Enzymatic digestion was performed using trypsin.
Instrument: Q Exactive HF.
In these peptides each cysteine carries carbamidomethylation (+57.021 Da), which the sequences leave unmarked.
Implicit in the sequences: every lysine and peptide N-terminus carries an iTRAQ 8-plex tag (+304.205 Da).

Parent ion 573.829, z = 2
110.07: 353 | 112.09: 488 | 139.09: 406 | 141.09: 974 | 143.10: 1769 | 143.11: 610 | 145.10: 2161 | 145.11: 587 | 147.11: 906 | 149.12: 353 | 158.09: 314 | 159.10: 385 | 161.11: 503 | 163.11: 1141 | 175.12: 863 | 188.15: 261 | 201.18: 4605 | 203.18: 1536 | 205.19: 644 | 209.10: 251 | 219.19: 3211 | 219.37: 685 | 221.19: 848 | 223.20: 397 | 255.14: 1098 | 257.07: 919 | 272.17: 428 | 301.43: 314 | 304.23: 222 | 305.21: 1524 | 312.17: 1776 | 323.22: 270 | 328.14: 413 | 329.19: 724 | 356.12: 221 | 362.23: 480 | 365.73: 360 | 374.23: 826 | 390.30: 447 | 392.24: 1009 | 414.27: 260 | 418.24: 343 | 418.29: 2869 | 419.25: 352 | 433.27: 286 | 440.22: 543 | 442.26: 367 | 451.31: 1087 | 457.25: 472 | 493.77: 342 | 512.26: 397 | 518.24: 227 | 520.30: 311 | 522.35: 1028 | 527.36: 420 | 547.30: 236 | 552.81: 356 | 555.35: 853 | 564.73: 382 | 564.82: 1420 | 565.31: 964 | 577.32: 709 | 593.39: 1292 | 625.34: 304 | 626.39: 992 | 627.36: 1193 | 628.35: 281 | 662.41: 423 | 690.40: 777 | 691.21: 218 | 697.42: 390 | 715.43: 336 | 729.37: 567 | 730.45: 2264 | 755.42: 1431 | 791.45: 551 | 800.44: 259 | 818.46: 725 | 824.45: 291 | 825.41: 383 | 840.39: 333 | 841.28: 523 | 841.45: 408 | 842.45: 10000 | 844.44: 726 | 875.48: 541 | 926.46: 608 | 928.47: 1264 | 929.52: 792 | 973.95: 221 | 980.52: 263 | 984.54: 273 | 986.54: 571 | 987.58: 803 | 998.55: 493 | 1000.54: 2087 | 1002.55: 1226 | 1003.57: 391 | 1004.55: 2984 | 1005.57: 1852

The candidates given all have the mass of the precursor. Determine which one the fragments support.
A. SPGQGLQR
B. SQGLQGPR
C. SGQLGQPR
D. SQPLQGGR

Answer B: SQGLQGPR. For the b and y ions, the match counts are 3 for A, 12 for B, 8 for C and 6 for D.

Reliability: near certain
What each peak is:
  312.17 y(3)-NH3
  305.21 cleaved tag
  755.42 y(7)
  564.82 p-H2O²⁺
  627.36 y(6)
  255.14 y(2)-NH3
  392.24 b(1)
  565.31 p-NH3²⁺
  175.12 y(1)
  690.40 b(4)
  818.46 b(5)
  329.19 y(3)
  577.32 b(3)
  440.22 y(4)-NH3
  875.48 b(6)
  112.09 immonium R-NH3
  457.25 y(4)
  272.17 y(2)
  662.41 a(4)
  158.09 y(1)-NH3
  520.30 b(2)
  800.44 b(5)-H2O